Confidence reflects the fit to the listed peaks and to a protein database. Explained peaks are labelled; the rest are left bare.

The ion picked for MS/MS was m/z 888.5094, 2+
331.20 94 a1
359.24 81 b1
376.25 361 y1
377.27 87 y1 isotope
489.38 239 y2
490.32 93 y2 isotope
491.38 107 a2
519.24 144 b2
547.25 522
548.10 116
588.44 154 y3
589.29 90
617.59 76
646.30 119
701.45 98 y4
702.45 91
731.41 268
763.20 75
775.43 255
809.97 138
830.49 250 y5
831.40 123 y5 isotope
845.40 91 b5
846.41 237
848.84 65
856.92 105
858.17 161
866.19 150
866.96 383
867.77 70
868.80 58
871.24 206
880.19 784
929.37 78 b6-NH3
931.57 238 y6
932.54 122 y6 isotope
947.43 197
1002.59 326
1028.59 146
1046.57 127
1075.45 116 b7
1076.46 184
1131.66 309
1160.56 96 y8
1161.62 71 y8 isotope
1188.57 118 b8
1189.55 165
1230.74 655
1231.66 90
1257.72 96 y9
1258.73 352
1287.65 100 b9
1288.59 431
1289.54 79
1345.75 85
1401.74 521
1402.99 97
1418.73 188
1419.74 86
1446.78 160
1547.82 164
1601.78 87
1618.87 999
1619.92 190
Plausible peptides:
* [+229.1629]-EC[+57.0215]PTQTEIVLK[+229.1629] (0.99)
Modifications: a TMT 6/10/11-plex tag on the N-terminus, carbamidomethylation on C2 and a TMT 6/10/11-plex tag on K11 | Elemental formula: C72[13C]8H136N16[15N]2O24S | Error: +7.8 ppm | Explained intensity: 24% | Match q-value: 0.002 | Source protein: Large ribosomal subunit protein uL6 (rplF, P0AG57) | Protein positions: 124-134 | Measured neutral mass: 1775.004 Da | Cleavage: one end was not made by the enzyme | Order taken from the database: T4-Q5

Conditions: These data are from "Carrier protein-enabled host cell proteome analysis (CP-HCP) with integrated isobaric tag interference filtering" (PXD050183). The sample material stems from Escherichia coli. Experimental condition: strain: DH5-alpha; material: cell lysate digest; medium: LB broth. Proteins were proteolysed with trypsin. The spectra come from Orbitrap Fusion, and fragmentation was by CID. Fragment tolerance: 0.5 m/z.